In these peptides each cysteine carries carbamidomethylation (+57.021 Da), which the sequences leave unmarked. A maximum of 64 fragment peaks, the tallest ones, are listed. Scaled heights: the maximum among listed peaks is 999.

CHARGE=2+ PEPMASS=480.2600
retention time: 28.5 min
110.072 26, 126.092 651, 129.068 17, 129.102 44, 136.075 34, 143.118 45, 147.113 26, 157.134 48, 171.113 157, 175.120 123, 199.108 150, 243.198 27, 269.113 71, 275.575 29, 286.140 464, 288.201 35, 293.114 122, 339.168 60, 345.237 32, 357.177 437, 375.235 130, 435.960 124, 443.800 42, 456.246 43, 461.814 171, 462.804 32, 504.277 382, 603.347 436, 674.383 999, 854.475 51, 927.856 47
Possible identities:
1) [+42.0106]-DKAVESLR: very high
PTMs: acetylation on the N-terminus | Formula: C40H70N12O15 | Precursor mass error: -3.0 ppm | Bond coverage: 6 of 7 | Precursor neutral mass: 958.505 Da | Order taken from the database: D1-K2
Fragment ions: 674.38 y6, 286.14 b2, 357.18 b3, 603.35 y5, 504.28 y4, 171.11 int AV, 375.24 y3, 175.12 y1, 269.11 b2-17, 339.17 b3-18, 143.12 int AV-28, 456.25 b4, 288.20 y2

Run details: The sample originates from Homo sapiens. Protein cleavage by trypsin. Method used for fragmentation: HCD.